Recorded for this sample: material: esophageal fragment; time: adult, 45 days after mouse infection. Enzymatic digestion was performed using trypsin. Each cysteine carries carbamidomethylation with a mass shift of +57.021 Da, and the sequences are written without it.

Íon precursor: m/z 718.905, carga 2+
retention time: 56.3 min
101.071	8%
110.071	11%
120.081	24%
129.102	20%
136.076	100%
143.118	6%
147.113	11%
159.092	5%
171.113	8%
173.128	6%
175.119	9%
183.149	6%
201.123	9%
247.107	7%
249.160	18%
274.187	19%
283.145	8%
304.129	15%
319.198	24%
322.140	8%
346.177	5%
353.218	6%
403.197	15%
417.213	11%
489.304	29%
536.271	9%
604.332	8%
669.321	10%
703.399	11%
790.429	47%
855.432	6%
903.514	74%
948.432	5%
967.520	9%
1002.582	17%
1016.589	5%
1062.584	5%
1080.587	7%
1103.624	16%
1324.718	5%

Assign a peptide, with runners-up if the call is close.
IGYTVISVDGITAK - 0.99

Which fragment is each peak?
[(136.076, "imm Y"), (903.514, "y9"), (790.429, "y8"), (489.304, "y5"), (319.198, "y3"), (129.102, "y1-H2O"), (1002.582, "y10"), (1103.624, "y11"), (304.129, "int GYT-H2O"), (417.213, "b4-H2O"), (147.113, "y1"), (703.399, "y7"), (201.123, "y2-NH3"), (322.140, "int GYT"), (171.113, "b2"), (604.332, "y6"), (143.118, "a2")]

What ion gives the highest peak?
The peak at m/z 136.076 is assigned to imm Y, which represents the immonium ion of tyrosine.

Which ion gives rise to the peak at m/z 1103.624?
At m/z 1103.624 the ion is y11, which denotes the last 11 residues (TVISVDGITAK), charge 1+.